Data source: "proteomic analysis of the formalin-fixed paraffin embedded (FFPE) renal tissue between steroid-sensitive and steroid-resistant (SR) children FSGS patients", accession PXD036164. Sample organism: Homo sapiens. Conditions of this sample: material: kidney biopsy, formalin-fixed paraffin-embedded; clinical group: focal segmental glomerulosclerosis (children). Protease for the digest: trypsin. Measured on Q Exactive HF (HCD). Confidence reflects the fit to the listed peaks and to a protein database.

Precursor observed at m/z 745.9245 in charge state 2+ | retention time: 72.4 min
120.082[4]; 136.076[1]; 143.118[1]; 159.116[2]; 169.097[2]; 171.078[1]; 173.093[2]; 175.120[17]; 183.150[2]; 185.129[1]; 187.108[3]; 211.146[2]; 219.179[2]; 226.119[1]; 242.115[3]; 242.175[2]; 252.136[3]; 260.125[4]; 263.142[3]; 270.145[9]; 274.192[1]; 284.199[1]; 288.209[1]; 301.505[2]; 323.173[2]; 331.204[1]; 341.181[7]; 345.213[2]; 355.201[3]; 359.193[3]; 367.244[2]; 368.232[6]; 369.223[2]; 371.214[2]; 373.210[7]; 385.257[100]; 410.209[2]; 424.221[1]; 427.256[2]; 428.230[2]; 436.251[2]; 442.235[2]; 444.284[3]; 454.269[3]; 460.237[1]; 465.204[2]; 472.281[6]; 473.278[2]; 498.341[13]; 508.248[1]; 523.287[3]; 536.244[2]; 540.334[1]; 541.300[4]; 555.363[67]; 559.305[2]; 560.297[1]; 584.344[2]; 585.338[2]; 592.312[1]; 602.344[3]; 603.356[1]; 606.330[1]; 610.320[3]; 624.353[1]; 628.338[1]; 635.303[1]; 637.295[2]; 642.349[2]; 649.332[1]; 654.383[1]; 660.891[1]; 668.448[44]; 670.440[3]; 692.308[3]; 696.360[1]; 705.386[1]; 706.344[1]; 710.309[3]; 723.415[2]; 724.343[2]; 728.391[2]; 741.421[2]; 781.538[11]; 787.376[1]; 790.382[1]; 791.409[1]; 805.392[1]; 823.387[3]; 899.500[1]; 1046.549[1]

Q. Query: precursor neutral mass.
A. M = (m/z − 1.00728) × 2 = 1489.834 Da.

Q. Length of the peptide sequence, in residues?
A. Residue count: 14.

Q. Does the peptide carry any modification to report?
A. The answer is yes: trioxidation on C7.

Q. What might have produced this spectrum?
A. VSTALSC[Trioxidation]LLGLPLR, probability 90%

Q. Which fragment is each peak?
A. y1 175.120 | y3 385.257 | y4 498.341 | y5 555.363 | y6 668.448 | y7 781.538 | y11^2+ 602.344 | b2 187.108 | b4 359.193 | b5 472.281 | b6 559.305 | b7 710.309 | b8 823.387 | y3-18 367.244 | y3-17 368.232 | b2-18 169.097 | b3-18 270.145 | b4-18 341.181 | b5-18 454.269 | b6-18 541.300 | a2 159.116 | a5 444.284 | internal TA 173.093 | internal LP-28 183.150 | internal AL 185.129 | internal LP 211.146 | internal STA-18 242.115 | internal STA 260.125 | internal LLG 284.199 | internal STAL 373.210 | internal LSC[Trioxidation]L 465.204

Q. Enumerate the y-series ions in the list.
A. y1, y3, y4, y5, y6, y7 and y11.

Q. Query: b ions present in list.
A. b2, b4, b5, b6, b7 and b8.

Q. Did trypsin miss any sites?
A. No site was missed.